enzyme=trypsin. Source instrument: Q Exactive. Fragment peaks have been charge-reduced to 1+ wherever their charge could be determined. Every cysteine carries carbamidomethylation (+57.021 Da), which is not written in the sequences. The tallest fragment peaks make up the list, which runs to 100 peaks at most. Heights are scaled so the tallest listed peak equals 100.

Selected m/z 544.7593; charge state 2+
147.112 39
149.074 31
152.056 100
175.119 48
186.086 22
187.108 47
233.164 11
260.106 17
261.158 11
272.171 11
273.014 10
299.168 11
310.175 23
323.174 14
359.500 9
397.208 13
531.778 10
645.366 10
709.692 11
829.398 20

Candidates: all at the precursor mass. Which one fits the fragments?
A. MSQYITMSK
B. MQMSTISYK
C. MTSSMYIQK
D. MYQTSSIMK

B
For the b and y ions, the match counts are 1 for A, 5 for B, 1 for C and 1 for D.

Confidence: 0.98
Peaks accounted for: 147.11 = y1, 260.11 = b2, 310.18 = y2, 397.21 = y3, 829.40 = y7